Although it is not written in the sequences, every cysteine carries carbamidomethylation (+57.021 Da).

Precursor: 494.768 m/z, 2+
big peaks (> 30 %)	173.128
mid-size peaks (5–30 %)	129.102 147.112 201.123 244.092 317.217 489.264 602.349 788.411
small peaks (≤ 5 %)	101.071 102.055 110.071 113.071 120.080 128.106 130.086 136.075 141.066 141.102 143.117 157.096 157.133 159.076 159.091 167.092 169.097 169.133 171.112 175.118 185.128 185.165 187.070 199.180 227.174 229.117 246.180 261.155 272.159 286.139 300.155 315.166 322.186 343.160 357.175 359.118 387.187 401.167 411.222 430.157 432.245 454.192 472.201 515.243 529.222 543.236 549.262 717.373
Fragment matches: y1-H2O 129.102 | y1-NH3 130.086 | internal IG-CO 143.117 | y1 147.112 | internal LA-CO 157.133 | internal AD-CO 159.076 | internal IG 171.112 | a2 173.128 | internal LA 185.128 | internal AD 187.070 | b2 201.123 | internal DI 229.117 | internal GDA 244.092 | y2 246.180 | b3 272.159 | internal DIG 286.139 | internal LAD 300.155 | y3 317.217 | internal GDAV 343.160 | internal ADIG 357.175 | b4 387.187 | internal DIGD 401.167 | y4 432.245 | y5 489.264 | y6 602.349 | y7 717.373 | y8 788.411
Interpretation: SLADIGDAVK
Est. probability: 0.99
Modifications: none | Explained intensity: 81% | Measured neutral mass: 987.521 Da | Order not shown by the fragments: S1-L2

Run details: enzyme=trypsin. Fragmentation was carried out by HCD, with Q Exactive HF as the instrument.